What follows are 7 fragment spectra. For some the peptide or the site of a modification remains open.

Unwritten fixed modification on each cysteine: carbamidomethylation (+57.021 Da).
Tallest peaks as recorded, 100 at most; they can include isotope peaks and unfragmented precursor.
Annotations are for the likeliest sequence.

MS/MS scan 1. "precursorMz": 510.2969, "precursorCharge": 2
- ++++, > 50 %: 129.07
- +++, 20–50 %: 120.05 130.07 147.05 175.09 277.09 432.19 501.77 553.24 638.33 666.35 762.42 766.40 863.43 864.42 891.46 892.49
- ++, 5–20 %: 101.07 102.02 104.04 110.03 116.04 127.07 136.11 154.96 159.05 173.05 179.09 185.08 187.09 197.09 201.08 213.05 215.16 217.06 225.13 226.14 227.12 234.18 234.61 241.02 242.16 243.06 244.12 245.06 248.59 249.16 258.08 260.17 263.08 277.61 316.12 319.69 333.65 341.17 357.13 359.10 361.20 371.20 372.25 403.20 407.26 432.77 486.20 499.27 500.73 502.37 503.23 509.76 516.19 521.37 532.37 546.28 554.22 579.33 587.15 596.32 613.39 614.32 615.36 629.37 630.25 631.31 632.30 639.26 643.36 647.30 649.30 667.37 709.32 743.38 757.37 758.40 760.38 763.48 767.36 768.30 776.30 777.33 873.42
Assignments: -
Interpretation: unassigned
Neutral mass: 1018.579 Da

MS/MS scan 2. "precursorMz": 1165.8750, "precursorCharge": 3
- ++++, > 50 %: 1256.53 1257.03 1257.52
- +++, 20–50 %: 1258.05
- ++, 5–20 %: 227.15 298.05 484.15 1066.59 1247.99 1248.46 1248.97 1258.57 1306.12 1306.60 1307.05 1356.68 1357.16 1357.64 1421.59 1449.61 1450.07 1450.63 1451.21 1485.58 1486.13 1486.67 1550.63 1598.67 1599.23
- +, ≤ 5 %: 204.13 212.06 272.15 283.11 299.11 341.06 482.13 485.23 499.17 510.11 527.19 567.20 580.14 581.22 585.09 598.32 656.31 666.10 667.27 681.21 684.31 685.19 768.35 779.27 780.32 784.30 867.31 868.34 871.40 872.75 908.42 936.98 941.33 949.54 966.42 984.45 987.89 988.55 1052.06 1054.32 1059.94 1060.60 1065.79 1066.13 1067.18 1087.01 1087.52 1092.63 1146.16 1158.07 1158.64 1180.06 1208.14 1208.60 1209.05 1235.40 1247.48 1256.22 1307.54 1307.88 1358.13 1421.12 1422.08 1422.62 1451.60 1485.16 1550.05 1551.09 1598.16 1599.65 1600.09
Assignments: y2 272.15 | b3-H2O 283.11 | b5 527.19 | b6-NH3 581.22 | b6 598.32 | y6 684.31 | y6 isotope 685.19 | b8 784.30 | y17 2+ 936.98 | b10-H2O 966.42 | b10 984.45 | y20 2+ 1087.01 | y23 2+ 1208.14 | y24 2+ 1257.03 | y25 2+ 1306.12 | y26 2+ 1356.68 | y28 2+ 1449.61 | b29 2+ 1450.63 | y29 2+ 1485.58
Interpretation: VSNPEAGETVPGGQAQTGASTESGRQEWSSTHPR
Probability: 99%
Chemical formula: C143H223N47O56; Matched intensity: 28%; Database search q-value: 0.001; Neutral mass: 3494.603 Da

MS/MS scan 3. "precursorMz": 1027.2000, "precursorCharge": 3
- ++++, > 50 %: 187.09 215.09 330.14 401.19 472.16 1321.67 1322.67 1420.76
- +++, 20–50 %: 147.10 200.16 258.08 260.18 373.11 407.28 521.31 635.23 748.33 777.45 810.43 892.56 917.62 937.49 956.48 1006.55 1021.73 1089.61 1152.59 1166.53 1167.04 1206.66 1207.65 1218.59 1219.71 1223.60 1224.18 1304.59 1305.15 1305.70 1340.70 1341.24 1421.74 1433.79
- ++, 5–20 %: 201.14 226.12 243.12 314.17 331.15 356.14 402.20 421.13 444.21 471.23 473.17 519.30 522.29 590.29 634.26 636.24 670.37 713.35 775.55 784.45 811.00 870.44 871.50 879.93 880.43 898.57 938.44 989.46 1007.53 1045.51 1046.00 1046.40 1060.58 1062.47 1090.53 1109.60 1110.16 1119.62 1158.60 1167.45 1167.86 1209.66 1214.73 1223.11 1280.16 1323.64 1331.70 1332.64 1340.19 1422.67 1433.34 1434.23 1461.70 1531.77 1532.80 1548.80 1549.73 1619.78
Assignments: y1 147.10 | a2 187.09 | b2 215.09 | y2-NH3 243.12 | y2 260.18 | b3 330.14 | b4 401.19 | b4 isotope 402.20 | y3 407.28 | a5 444.21 | b5 472.16 | b5 isotope 473.17 | y4 521.31 | y4 isotope 522.29 | y5 634.26 | b6 635.23 | b6 isotope 636.24 | b7 748.33 | y6 777.45 | y14 2+ 810.43 | b16 2+ 879.93 | y7 892.56 | b17 2+ 937.49 | y8-NH3 989.46 | y8 1006.55 | y8 isotope 1007.53 | y18 2+ 1045.51 | b10 1089.61 | b10 isotope 1090.53 | y19 2+ 1109.60 | y9 1119.62 | y20 2+ 1166.53 | y10 1206.66 | y10 isotope 1207.65 | b11 1218.59 | b11 isotope 1219.71 | y21 2+ 1223.11 | b23 2+ 1280.16 | y22 2+ 1305.15 | y11 1321.67 | y11 isotope 1322.67 | b12 1331.70 | b12 isotope 1332.64 | y23 2+ 1340.70 | y12 1420.76 | y12 isotope 1421.74 | y25 2+ 1433.34 | b14 1531.77 | b14 isotope 1532.80 | y13 1548.80 | y13 isotope 1549.73 | y14 1619.78
Interpretation: DVDAAYLNKVELEAKVDSLNDE(me)INFLK
Probability: 85%
Could also be: DVDAAYLNKVELEAKVDSLND(me)EINFLK, probability 5%
Too few site-determining ions to place the modification firmly.
Chemical formula: C137H219N33O47; Matched intensity: 65%; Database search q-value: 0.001; Neutral mass: 3078.578 Da

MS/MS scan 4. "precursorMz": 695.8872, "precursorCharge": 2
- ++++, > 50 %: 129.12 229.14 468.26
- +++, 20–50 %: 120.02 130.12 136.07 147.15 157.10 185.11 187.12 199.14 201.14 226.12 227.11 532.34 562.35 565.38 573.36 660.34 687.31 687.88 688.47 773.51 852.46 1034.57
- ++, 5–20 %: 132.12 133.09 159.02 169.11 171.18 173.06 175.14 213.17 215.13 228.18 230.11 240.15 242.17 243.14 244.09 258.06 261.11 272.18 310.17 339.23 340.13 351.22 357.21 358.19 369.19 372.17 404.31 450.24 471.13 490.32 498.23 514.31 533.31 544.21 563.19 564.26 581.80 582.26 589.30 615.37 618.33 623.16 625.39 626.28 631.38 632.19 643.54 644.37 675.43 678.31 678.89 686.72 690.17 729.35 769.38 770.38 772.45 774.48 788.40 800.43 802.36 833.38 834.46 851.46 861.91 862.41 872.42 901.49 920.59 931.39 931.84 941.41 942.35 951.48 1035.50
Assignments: immonium F 120.02 | y1-H2O 129.12 | y1 147.15 | a2 201.14 | b2 229.14 | y2-H2O 243.14 | y2 261.11 | b3-H2O 339.23 | b3 357.21 | y3 404.31 | y4-H2O 514.31 | y4 532.34 | b5 618.33 | y5 660.34 | parent-H2O 2+ 687.31 | y6 773.51 | y7 920.59 | y8 1034.57 | y8 isotope 1035.50
Interpretation: DLQNFLKKE(me)NK
Probability: 80%
Could also be: DLQNFLKK(me)ENK, probability 10%
Too few site-determining ions to place the modification firmly.
Neutral mass: 1389.760 Da

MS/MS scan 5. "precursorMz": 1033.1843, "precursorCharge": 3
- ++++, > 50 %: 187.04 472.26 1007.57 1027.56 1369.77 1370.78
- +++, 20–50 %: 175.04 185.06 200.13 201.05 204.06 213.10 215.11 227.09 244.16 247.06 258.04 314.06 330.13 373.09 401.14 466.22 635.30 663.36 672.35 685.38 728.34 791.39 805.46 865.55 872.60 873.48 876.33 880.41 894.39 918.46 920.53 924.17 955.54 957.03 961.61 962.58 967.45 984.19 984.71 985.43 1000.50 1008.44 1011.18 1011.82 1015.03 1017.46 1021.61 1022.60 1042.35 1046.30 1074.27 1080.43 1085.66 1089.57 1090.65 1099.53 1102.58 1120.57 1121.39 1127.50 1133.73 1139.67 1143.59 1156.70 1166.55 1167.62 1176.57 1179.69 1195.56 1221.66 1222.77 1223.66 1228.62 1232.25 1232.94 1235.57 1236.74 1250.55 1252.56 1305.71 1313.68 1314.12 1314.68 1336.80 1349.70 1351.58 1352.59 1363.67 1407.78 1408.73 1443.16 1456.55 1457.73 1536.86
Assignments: -
Interpretation: no reliable match
Neutral mass: 3096.531 Da

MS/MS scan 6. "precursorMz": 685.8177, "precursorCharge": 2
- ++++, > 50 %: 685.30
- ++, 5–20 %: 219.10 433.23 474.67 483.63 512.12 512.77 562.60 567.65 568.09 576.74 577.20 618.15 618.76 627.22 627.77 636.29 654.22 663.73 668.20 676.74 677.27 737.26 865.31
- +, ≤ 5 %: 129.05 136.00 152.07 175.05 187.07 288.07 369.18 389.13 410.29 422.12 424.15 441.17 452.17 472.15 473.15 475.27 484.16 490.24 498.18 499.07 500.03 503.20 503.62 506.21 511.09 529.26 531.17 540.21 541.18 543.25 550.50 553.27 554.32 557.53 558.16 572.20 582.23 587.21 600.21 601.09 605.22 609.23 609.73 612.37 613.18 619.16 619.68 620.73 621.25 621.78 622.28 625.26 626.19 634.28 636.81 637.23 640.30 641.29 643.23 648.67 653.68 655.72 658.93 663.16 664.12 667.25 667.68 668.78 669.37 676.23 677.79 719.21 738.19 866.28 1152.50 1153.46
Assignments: y2 219.10 | b7 2+ 433.23 | y5 506.21 | b4-H2O 511.09 | b4 529.26 | a5 572.20 | b10 2+ 576.74 | b5-H2O 582.23 | b5 600.21 | b11 2+ 627.22 | y6 634.28 | parent-H2O 2+ 676.74 | b6-H2O 719.21 | b6 737.26 | b6 isotope 738.19 | b7 865.31 | b7 isotope 866.28 | b10 1152.50
Interpretation: EQDRAHQTGETV
Probability: 99%
Chemical formula: C54H87N19O23; Matched intensity: 21%; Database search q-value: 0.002; Neutral mass: 1369.621 Da

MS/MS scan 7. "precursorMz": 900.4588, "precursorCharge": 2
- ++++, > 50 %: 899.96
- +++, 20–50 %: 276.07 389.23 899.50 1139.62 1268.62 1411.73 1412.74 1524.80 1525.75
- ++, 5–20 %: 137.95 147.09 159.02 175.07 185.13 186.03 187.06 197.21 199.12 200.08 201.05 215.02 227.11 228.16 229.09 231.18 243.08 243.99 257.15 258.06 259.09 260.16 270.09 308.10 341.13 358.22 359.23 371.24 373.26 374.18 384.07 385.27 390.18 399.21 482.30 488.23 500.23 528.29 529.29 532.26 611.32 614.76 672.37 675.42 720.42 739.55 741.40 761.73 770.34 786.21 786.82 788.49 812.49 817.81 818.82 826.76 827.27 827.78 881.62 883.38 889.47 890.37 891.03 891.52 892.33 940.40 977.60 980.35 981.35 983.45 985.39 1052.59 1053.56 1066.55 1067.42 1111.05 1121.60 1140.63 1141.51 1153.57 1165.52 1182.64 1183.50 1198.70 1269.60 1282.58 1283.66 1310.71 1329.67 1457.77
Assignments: y1 175.07 | b2-NH3 259.09 | b2 276.07 | y3 359.23 | b3-H2O 371.24 | b3 389.23 | b3 isotope 390.18 | b4 532.26 | y6 675.42 | a6 720.42 | y7 788.49 | y14 2+ 827.27 | y8 889.47 | parent-H2O 2+ 891.52 | y9 1052.59 | y9 isotope 1053.56 | y10-H2O 1121.60 | y10 1139.62 | y10 isotope 1140.63 | y11 1268.62 | y11 isotope 1269.60 | y12 1411.73 | y12 isotope 1412.74 | y13 1524.80 | y13 isotope 1525.75
Interpretation: FKLE(me)ESYTLNSDLAR
Probability: 80%
Could also be: FKLEE(me)SYTLNSDLAR, probability 10%
Too few site-determining ions to place the modification firmly.
Neutral mass: 1798.903 Da

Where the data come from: The origin of the sample is Homo sapiens. The digest was prepared with trypsin. Fragment masses are of low resolution, good to about 0.5 m/z.